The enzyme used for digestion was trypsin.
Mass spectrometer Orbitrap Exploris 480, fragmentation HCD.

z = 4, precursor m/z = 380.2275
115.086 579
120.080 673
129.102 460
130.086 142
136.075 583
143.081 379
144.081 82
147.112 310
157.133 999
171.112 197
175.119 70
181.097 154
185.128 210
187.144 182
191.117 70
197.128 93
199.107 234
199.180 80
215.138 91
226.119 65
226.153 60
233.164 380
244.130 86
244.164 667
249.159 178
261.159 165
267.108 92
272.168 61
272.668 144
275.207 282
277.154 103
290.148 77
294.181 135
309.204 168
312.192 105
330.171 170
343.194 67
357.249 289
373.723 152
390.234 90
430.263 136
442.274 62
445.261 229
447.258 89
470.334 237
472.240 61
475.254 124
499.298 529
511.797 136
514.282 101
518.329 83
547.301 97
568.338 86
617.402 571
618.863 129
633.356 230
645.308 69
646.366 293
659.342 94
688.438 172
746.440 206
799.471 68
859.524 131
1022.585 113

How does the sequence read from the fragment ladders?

The precursor at m/z 380.2275 with charge 4+ has a neutral mass of 1516.881 Da.

y ladder from the C-terminus, baseline water + proton = 19.018:
y1 147.112: +128.094 = K
y2 275.207: +128.095 = K
y3 390.234: +115.027 = D
y4 518.329: +128.095 = K
y5 633.356: +115.027 = D
y6 746.440: +113.084 = L/I
y7 859.524: +113.084 = L/I
y8 1022.585: +163.061 = Y
Final y -> MH+: 495.30 = a stretch that the mass alone does not identify

From these steps alone: [gap 495.30]YLLDKDKK. Each L may be isoleucine.

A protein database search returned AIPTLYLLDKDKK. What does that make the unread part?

- AIPTL: calculated 495.306, observed 495.30
The peptide's calculated mass is 1516.886 Da.

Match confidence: 99%
Explained peaks:
129.102,y1-H2O
130.086,y1-NH3
136.075,imm(Y)
147.112,y1
157.133,a2
185.128,b2
275.207,y2
294.181,internal IPT-H2O
312.192,internal IPT
373.723,y6++
390.234,y3
430.263,y7++
445.261,y11+++
472.240,internal LDKD
475.254,internal PTLY
511.797,y8++
518.329,y4
568.338,y9++
618.863,y10++
633.356,y5
746.440,y6
859.524,y7
1022.585,y8
Likely co-fragmented peptide: AAFILPK/2 at m/z 380.24, with b2 143.081, y2 244.164, b3 290.148, y3 357.249, y4 470.334, y5 617.402, y6 688.438